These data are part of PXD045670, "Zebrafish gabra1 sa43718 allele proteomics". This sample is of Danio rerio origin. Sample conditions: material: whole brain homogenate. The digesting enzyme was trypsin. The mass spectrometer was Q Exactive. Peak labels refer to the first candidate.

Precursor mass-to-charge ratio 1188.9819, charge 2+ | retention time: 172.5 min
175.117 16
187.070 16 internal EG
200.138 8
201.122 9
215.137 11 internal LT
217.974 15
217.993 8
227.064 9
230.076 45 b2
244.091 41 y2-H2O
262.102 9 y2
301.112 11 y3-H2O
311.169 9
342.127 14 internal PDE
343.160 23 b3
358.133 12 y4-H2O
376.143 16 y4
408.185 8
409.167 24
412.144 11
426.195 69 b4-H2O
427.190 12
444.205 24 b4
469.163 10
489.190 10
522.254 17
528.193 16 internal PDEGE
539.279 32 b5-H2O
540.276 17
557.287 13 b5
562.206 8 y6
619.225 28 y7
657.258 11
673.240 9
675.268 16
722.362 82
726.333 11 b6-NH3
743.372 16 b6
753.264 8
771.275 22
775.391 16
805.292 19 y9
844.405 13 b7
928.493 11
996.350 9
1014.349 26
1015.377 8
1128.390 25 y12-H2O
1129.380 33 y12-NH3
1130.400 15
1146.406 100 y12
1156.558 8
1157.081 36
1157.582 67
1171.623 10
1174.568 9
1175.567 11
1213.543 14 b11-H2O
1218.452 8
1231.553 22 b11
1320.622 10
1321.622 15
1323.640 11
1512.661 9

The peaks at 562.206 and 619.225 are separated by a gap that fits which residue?
Peak-to-peak difference 57.019; matches glycine (G), residue mass 57.021.

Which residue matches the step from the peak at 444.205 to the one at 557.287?
The difference is 113.082, which corresponds to leucine or isoleucine (L/I), residue mass 113.084.

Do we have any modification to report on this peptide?
None to report.

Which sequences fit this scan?
1. DNLTLWTSDNAPDEGEGGEGGEN, probability 90%

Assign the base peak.
Ion y12 is the peak at m/z 1146.406: the last 12 residues (PDEGEGGEGGEN), charge 1+.

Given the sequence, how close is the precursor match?
The expected m/z is 1188.9886, making the error -5.6 ppm.